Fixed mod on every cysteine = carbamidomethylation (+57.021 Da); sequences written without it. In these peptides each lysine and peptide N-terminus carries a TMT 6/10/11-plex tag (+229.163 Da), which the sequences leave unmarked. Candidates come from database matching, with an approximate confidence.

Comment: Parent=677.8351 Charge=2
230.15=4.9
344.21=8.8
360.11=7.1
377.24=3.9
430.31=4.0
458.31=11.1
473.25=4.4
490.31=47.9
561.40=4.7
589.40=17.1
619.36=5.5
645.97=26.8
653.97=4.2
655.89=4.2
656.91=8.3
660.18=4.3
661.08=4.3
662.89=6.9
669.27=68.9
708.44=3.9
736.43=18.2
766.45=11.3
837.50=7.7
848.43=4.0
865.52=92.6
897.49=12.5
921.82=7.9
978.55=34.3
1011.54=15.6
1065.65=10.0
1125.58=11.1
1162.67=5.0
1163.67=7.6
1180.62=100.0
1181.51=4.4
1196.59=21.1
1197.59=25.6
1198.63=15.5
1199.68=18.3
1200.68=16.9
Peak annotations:
377.24 y3 +SDR
490.31 y4 +I
619.36 y5 +E
766.45 y6 +F
897.49 y7 +M
1011.54 y8 +N
344.21 b1 +N
458.31 b2 +N
589.40 b3 +M
736.43 b4 +F
865.52 b5 +E
978.55 b6 +I
1065.65 b7 +S
1180.62 b8 +D
473.25 y4-NH3
848.43 b5-NH3
1162.67 b8-H2O
1163.67 b8-NH3
430.31 a2
561.40 a3
708.44 a4
837.50 a5
669.27 precursor-H2O²⁺
1181.51 b8 isotope
Proposed sequence: NNMFEISDR, firm
Mods: only the fixed ones | Monoisotopic mass: 1353.6550 Da | Precursor mass error: +0.5 ppm | Share of listed intensity explained: 73% | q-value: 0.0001 | Observed mass: 1353.656 Da | Residues whose order the peaks leave open: none

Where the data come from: Taxonomy: Homo sapiens. Sample details: run type: fraction series; strain: Jurkat; material: cells; health: T-cell acute lymphoblastic leukemia cell line; time: 4 hours; tmt channels: vehicle (DMSO) x3, ALV1 1 µM, ALV2 1 µM; fraction: 11. Protein digestion was performed with trypsin. The instrument in this experiment was Orbitrap Fusion Lumos; ions were fragmented by CID. Expect fragment mass errors of up to 0.5 m/z.